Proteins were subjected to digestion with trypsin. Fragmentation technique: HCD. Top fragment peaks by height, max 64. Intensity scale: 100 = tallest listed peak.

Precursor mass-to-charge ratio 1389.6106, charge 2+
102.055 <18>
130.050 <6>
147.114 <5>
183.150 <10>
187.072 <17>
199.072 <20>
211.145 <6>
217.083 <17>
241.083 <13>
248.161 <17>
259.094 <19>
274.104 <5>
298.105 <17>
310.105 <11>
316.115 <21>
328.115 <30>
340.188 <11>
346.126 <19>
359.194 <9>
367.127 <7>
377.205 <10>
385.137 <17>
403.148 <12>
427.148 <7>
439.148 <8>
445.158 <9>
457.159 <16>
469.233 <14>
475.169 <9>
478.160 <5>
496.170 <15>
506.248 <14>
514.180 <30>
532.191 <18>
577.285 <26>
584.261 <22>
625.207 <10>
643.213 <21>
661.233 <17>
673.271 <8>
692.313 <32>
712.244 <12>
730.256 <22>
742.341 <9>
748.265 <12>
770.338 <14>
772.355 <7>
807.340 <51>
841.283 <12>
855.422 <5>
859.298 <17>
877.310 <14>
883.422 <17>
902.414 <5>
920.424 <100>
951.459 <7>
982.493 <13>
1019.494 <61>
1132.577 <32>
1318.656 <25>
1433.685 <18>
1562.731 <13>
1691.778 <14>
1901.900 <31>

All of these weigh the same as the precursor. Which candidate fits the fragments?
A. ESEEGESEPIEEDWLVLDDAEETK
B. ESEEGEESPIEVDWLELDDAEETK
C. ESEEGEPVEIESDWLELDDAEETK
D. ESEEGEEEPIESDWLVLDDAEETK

A, i.e. ESEEGESEPIEEDWLVLDDAEETK. Looking at matched b and y ions, we get 23 for A, 18 for B, 13 for C and 17 for D.

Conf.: 99%
Peak labels: 147.114 = y1; 248.161 = y2; 377.205 = y3; 506.248 = y4; 577.285 = y5; 692.313 = y6; 807.340 = y7; 920.424 = y8; 1019.494 = y9; 1132.577 = y10; 1318.656 = y11; 1433.685 = y12; 1562.731 = y13; 1691.778 = y14; 1901.900 = y16; 951.459 = y16++; 217.083 = b2; 346.126 = b3; 475.169 = b4; 532.191 = b5; 661.233 = b6; 748.265 = b7; 877.310 = b8; 359.194 = y3-H2O; 902.414 = y8-H2O; 199.072 = b2-H2O; 328.115 = b3-H2O; 457.159 = b4-H2O; 514.180 = b5-H2O; 730.256 = b7-H2O; 859.298 = b8-H2O; 102.055 = a1; 183.150 = int(PI-CO); 187.072 = int(EG); 211.145 = int(PI); 241.083 = int(EE-H2O); 259.094 = int(EE); 274.104 = int(GES); 298.105 = int(EEG-H2O); 316.115 = int(EEG); 340.188 = int(EPI); 403.148 = int(SEEG); 445.158 = int(EEGE); 469.233 = int(EPIE); 584.261 = int(PIEED); 770.338 = int(PIEEDW)